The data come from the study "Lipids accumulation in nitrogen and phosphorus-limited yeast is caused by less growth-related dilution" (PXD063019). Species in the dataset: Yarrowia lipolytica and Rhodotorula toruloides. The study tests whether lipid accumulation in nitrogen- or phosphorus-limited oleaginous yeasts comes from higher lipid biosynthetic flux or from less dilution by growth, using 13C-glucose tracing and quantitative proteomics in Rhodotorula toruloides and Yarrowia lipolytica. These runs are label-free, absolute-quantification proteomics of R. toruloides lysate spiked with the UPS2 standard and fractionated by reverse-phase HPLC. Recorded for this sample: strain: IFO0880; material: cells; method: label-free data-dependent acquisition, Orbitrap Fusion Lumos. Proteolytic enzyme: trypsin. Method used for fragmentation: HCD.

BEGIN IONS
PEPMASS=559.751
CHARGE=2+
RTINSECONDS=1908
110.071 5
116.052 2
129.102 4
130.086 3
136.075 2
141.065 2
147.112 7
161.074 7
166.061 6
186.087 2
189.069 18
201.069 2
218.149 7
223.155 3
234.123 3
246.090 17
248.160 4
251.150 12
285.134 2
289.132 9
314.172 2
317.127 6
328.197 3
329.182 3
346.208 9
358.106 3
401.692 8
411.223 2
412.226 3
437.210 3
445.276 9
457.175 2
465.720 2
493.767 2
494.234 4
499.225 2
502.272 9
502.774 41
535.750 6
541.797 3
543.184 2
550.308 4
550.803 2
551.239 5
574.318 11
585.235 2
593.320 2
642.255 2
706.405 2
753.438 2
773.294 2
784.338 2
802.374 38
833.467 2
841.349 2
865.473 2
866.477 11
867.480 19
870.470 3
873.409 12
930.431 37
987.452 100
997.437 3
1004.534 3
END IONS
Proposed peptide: MGGAC[Nethylmaleimide]EVQAK (0.99)
Chemical formula: C45H75N13O16S2
Calculated mass: 1117.4896 Da
Bond coverage: 9 of 9
Observed mass: 1117.487 Da
Order not fixed by the main ion series: none
Peak assignments: {"987.452": "y9", "802.374": "y6", "930.431": "y8", "189.069": "b2", "246.090": "b3", "873.409": "y7", "574.318": "y5", "445.276": "y4", "346.208": "y3", "289.132": "a4", "401.692": "y6 2+", "218.149": "y2", "147.112": "y1", "161.074": "a2", "317.127": "b4", "551.239": "prec-NH3 2+", "494.234": "y9 2+", "129.102": "y1-H2O", "437.210": "y7 2+", "358.106": "internal-C[Nethylmaleimide]E", "328.197": "y3-H2O", "130.086": "y1-NH3", "329.182": "y3-NH3", "465.720": "y8 2+", "186.087": "internal-GGA", "457.175": "internal-C[Nethylmaleimide]EV", "585.235": "internal-C[Nethylmaleimide]EVQ", "773.294": "b7"}